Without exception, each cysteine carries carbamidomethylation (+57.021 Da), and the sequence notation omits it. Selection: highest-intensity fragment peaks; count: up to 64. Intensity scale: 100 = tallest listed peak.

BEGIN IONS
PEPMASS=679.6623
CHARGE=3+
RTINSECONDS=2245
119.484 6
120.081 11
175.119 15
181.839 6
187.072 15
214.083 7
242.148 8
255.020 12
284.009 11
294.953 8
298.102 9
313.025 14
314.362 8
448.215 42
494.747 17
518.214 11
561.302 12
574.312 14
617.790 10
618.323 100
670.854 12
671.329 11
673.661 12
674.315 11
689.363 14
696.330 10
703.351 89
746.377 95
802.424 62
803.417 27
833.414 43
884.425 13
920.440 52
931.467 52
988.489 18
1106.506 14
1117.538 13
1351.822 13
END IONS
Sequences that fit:
#1 RQAAFEVEGESSGAGLSADR, secure, 99%
PTMs: none; Molecular formula: C83H133N27O33; Mass error: +4.5 ppm; Matched intensity: 77%; Protein match: Engulfment and cell motility protein 3 (ELMO3, Q96BJ8); Protein positions: 316-335; Measured neutral mass: 2035.965 Da; Order not shown by the fragments: R1-F5, S17-D19
Peak annotations: [(175.119, "y1"), (448.215, "y4"), (561.302, "y5"), (618.323, "y6"), (689.363, "y7"), (746.377, "y8"), (833.414, "y9"), (920.440, "y10"), (1106.506, "y12"), (574.312, "b5"), (703.351, "b6"), (802.424, "b7"), (931.467, "b8"), (988.489, "b9"), (494.747, "b9^2"), (1117.538, "b10"), (673.661, "prec-H2O^3"), (187.072, "int EG"), (120.081, "imm. F")]

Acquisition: The analysed material came from Homo sapiens. The spectra were recorded with HCD fragmentation.